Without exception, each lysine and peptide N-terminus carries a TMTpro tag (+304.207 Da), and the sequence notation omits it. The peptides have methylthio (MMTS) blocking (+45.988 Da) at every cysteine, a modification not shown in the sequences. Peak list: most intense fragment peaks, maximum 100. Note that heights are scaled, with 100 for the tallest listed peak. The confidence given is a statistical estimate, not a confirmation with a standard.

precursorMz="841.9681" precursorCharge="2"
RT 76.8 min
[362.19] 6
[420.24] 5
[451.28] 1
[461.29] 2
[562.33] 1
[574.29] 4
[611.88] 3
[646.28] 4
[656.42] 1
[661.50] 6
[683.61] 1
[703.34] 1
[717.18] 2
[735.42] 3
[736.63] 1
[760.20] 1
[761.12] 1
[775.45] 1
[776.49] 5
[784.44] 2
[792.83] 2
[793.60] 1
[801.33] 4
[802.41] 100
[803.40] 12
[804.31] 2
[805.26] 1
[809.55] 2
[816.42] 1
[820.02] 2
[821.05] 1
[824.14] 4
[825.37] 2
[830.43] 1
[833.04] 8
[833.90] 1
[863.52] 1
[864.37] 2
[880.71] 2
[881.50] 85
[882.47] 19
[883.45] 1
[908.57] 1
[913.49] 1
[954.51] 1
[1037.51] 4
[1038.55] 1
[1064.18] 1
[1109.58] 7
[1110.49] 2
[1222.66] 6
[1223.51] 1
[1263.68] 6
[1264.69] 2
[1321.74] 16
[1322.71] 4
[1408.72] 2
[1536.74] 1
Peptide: DPEGVPPLLVSQQ 99%
PTMs: only the fixed ones; Calculated mass: 1681.9211 Da; Cleavages seen: 6 of 12; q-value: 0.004; Protein's organism: Homo sapiens; Observed mass: 1681.922 Da; Cleavage: one end was not made by the enzyme; Order taken from the database: P2-E3, G4-V5, P6-L8, S11-Q13
Labelled peaks: b5 at 802.41 | y8 at 881.50 | y8 13C at 882.47 | b10 at 1321.74 | b5 13C at 803.40 | parent-H2O(2+) at 833.04 | b8 at 1109.58 | b9 at 1222.66 | y12 at 1263.68 | y3 at 362.19 | b1 at 420.24 | y5 at 574.29 | b10 13C at 1322.71 | b3 at 646.28 | y10 at 1037.51 | y12 13C at 1264.69 | b8 13C at 1110.49 | b9 13C at 1223.51 | y10 13C at 1038.55

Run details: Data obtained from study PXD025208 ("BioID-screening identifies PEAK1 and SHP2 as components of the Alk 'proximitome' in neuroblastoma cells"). Source species: Homo sapiens. Recorded for this sample: strain: neuroblastoma cell line expressing inducible ALK-BirA*; material: cells; extract: streptavidin pull-down of biotinylated proteins. The digesting enzyme was trypsin. Which instrument and fragmentation? Orbitrap Fusion Lumos and CID. MS2 resolution: low (0.5 m/z tolerance).